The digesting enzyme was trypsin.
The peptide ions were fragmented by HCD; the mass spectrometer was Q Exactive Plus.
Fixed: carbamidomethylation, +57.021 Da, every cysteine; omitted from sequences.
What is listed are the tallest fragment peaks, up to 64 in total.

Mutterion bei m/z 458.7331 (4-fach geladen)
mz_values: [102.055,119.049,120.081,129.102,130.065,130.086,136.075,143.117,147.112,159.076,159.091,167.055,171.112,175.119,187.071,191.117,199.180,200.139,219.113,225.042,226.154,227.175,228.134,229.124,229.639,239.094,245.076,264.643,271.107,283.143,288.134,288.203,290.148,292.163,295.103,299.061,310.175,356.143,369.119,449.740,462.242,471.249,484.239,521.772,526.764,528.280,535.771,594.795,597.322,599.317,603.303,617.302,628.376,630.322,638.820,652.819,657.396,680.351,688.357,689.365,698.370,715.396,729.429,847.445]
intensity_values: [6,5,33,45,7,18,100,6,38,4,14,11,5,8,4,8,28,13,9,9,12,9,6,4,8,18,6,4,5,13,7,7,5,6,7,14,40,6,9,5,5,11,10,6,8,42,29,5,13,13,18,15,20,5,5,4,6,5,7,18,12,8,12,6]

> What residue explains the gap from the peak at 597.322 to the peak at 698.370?
That is a gap of 101.048, so it matches threonine (T) (residue mass 101.048).

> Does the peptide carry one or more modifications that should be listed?
Modifications to report: none.

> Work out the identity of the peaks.
136.08 immonium Y
129.10 y1-18
528.28 y4
310.18 y2
147.11 y1
120.08 immonium F
535.77 b9(2+)
130.09 y1-17
617.30 b10(2+)
599.32 y5
597.32 b5
226.15 b2
698.37 b6
471.25 b8(2+)
484.24 b4
219.11 int(AF)
191.12 int(AF-28)
526.76 b9-18(2+)
245.08 int(DE)
102.06 immonium E
356.14 int(PEE)
292.16 y2-18
462.24 b8-18(2+)
290.15 int(AAF)
229.12 y3(2+)
652.82 b11(2+)
264.64 y4(2+)

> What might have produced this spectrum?
KPEEITKDEYAAFYK
Estimated confidence: very high